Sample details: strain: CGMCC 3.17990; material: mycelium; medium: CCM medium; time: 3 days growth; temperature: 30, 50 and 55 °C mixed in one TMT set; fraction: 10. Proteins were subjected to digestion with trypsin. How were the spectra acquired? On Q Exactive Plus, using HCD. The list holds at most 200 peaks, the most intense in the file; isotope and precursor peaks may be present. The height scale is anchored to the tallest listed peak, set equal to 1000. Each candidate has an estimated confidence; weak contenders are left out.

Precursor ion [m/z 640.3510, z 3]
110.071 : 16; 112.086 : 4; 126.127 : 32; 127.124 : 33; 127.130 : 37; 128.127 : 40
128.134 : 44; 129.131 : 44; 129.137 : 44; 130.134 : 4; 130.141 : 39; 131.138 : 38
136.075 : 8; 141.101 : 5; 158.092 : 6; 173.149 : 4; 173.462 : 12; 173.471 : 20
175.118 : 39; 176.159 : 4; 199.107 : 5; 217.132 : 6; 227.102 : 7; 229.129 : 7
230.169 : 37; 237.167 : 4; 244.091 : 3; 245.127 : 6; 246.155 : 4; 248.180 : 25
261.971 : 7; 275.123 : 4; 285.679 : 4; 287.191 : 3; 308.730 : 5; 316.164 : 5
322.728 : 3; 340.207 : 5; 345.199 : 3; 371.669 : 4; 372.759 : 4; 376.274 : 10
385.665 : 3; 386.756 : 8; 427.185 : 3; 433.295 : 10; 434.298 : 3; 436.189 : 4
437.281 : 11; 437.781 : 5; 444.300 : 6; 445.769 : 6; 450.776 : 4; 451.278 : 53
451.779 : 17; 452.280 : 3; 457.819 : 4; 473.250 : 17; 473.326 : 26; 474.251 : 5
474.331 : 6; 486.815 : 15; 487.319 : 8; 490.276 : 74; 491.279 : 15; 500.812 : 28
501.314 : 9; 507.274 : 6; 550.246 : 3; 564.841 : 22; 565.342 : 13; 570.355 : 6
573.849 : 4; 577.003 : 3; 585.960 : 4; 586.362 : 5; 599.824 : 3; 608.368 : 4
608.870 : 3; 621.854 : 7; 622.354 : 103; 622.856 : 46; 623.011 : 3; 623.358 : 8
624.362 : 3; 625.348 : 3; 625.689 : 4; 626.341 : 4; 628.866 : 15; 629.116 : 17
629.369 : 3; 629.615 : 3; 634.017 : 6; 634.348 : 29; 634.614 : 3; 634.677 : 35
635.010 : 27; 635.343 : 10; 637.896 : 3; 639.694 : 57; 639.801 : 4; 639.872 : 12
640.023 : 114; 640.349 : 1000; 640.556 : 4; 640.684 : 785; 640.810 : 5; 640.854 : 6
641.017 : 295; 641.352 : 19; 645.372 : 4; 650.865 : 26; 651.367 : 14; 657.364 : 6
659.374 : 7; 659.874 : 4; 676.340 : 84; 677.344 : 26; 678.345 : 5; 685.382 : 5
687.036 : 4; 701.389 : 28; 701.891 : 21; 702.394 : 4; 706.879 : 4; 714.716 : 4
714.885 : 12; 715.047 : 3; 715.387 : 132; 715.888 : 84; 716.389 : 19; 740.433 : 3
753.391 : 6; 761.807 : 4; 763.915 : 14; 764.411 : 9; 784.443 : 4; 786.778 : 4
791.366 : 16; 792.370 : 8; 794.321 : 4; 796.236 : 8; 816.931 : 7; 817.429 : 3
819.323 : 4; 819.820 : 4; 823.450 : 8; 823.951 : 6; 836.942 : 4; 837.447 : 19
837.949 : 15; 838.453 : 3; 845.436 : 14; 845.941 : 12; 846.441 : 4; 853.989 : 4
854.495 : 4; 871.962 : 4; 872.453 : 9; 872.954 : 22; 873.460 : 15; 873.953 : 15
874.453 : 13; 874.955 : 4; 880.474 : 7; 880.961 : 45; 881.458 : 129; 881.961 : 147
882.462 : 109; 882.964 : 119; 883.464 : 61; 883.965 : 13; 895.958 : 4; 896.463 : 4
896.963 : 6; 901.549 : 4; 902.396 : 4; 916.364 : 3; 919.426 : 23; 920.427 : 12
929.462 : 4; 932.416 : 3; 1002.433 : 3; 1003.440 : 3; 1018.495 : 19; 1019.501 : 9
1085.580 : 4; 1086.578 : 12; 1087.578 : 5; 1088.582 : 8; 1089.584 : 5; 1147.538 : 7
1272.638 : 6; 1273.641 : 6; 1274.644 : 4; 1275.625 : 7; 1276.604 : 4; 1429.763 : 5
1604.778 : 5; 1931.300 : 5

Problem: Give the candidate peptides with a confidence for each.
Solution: (+229.16)-GK(+229.16)QEVQDGEPFAR
Probability correct: 0.99
Other possibilities: none close

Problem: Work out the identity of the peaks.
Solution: 640.349 precursor 3+, 640.684 precursor 3+ isotope, 641.017 precursor 3+ 2nd isotope, 715.387 b9 2+, 622.354 b7 2+, 676.340 y6, 715.888 b9 2+ isotope, 490.276 y4, 451.278 b4 2+, 622.856 b7 2+ isotope, 129.137 reporter ion, 129.131 reporter ion, 128.134 reporter ion, 128.127 reporter ion, 175.118 y1, 130.141 reporter ion, 131.138 reporter ion, 230.169 whole tag, 127.130 reporter ion, 634.677 precursor-H2O 3+ isotope, 127.124 reporter ion, 126.127 reporter ion, 634.348 precursor-H2O 3+, 500.812 b5 2+, 635.010 precursor-H2O 3+ 2nd isotope, 650.865 b8 2+, 677.344 y6 isotope, 919.426 y8, 564.841 b6 2+, 716.389 b9 2+ 2nd isotope, 641.352 precursor 3+ 3rd isotope, 837.447 b11 2+, 1018.495 y9, 473.250 y4-NH3, 451.779 b4 2+ isotope, 791.366 y7, 837.949 b11 2+ isotope, 491.279 y4 isotope, 651.367 b8 2+ isotope, 763.915 b10 2+, 565.342 b6 2+ isotope, 920.427 y8 isotope, 635.343 precursor-H2O 3+ 3rd isotope, 501.314 b5 2+ isotope, 1019.501 y9 isotope, 764.411 b10 2+ isotope, 386.756 b3 2+, 623.358 b7 2+ 2nd isotope, 792.370 y7 isotope, 229.129 y2-NH3, 1147.538 y10, 816.931 y12 2+, 227.102 int(EP), 217.132 int(PF-CO), 245.127 int(PF), 158.092 y1-NH3, 474.251 y4-NH3 isotope, 1429.763 b9, 199.107 int(EP-CO), 678.345 y6 2nd isotope, 316.164 int(PFA), 902.396 y8-NH3, 706.879 b9-NH3 2+, 901.549 b4, 112.086 imm R-NH3, 130.134 reporter ion, 246.155 y2, 244.091 int(QD), 817.429 y12 2+ isotope, 287.191 b1, 838.453 b11 2+ 2nd isotope, 322.728 b2 2+, 452.280 b4 2+ 2nd isotope

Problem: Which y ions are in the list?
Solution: y1, y2, y4, y6, y7, y8, y9, y10 and y12.

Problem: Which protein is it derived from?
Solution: Small conjugating protein ligase-like protein (CTHT_0009500, G0S0C2, Chaetomium thermophilum), residues 229 to 241.

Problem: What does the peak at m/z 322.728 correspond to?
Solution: You are looking at b2 2+ at m/z 322.728, which corresponds to the first 2 residues (GK), charge 2+.

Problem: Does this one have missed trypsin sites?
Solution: The chain stayed uncut after K2, which makes 1.